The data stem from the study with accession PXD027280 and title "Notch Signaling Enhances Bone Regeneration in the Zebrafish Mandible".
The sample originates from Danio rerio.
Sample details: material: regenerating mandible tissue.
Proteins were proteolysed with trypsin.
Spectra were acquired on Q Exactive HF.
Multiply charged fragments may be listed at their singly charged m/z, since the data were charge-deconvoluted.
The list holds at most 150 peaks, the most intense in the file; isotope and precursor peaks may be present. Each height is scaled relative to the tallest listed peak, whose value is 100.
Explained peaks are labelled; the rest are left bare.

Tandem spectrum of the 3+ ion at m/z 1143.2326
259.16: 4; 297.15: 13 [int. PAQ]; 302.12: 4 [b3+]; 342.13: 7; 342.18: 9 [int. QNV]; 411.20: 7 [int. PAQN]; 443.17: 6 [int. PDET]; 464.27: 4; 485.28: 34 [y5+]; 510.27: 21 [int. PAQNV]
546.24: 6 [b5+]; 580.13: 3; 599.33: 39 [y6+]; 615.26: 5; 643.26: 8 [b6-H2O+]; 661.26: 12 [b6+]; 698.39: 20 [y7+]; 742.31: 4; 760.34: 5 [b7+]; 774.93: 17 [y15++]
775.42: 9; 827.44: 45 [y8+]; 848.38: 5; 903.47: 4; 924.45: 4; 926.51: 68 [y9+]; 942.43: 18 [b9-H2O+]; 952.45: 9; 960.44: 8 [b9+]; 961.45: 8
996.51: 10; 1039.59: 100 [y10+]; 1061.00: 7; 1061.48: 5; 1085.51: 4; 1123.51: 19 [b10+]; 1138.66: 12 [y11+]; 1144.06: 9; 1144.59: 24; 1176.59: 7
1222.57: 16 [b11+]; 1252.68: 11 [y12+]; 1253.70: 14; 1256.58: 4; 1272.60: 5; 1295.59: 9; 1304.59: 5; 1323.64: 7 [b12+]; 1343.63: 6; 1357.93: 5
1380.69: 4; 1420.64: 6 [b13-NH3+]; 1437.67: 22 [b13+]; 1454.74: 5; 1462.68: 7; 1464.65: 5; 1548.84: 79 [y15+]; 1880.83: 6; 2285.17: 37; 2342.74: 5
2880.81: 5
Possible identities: {"P(ox)GMPFDVSIYVTNPDETPAQNVIVEVNPGGVR": 0.70, "PGM(ox)PFDVSIYVTNPDETPAQNVIVEVNPGGVR": 0.25}
Localization is not certain.
Protein's organism: Danio rerio
Neutral mass: 3426.676 Da